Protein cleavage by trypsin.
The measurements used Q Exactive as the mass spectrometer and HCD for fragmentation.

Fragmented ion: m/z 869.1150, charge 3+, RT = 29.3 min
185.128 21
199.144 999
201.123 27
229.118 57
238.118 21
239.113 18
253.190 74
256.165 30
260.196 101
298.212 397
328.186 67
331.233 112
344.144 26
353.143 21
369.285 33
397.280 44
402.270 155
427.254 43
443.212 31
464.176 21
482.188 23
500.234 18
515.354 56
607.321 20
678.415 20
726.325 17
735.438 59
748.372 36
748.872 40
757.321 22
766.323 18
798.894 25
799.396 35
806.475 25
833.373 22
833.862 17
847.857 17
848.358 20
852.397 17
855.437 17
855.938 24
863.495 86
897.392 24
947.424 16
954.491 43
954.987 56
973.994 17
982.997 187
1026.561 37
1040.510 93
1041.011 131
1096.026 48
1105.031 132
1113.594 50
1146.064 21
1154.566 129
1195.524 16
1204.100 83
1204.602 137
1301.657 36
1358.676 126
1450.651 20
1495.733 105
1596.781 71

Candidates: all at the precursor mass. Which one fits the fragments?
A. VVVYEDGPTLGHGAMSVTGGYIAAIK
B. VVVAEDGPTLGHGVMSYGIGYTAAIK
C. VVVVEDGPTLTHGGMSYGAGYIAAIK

Choice C (VVVVEDGPTLTHGGMSYGAGYIAAIK). Ion matches (b and y): 10 for A, 7 for B and 26 for C.

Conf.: near certain, 99%
Identified fragments:
mz,ion
185.128,int. IA
199.144,b2+
201.123,int. VE-CO
229.118,int. VE
239.113,int. TH
256.165,int. IAA
260.196,y2+
298.212,b3+
328.186,int. VVE
331.233,y3+
344.144,int. VED
369.285,a4+
397.280,b4+
402.270,y4+
427.254,int. VVVE
443.212,int. VVED
515.354,y5+
607.321,int. PTLTHG
678.415,y6+
735.438,y7+
748.372,y15++
748.872,y15++ M+1
798.894,y16++
799.396,y16++ M+1
806.475,y8+
855.437,y17++
855.938,y17++ M+1
863.495,y9+
954.491,y19++
954.987,y19++ M+1
973.994,y20-H2O++
982.997,y20++
1026.561,y10+
1040.510,y21++
1041.011,y21++ M+1
1096.026,y22-H2O++
1105.031,y22++
1113.594,y11+
1154.566,y23++
1204.100,y24++
1204.602,y24++ M+1
1301.657,y13+
1358.676,y14+
1495.733,y15+
1596.781,y16+